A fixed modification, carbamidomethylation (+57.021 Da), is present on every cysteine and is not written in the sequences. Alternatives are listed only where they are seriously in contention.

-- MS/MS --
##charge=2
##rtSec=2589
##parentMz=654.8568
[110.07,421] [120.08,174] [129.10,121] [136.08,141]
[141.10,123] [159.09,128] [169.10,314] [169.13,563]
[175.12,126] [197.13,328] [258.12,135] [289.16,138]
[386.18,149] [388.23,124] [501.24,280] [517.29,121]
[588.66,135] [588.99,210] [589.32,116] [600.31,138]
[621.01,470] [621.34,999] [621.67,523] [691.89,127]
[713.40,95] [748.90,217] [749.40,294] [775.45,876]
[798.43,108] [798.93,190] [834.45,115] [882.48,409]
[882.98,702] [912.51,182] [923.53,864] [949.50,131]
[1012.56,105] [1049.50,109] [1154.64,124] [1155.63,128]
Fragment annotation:
  175.12 y1 +R
  289.16 y2 +N
  501.24 y4 +PD
  600.31 y5 +V
  713.40 y6 +L
  923.53 y8 +PL
  258.12 b2 +WA
  386.18 b3 +Q
  517.29 y9-H2O 2+
  159.09 Imm-W
Match: WAQPLLVPDNR, almost certain, 99%
Modifications: none
Formula: C60H93N17O16
Bonds covered: 7 of 10
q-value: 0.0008
Peptide ends: one end was not made by the enzyme

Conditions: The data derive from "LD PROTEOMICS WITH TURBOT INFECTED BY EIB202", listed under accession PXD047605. The sample was sourced from Scophthalmus maximus. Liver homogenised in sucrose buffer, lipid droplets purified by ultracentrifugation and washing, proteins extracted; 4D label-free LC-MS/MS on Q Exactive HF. Experimental condition: material: liver lipid droplets; time: 48 hours post-injection; treatment: PBS injection (control). enzyme=trypsin. Instrument = Q Exactive HF; fragmentation = HCD.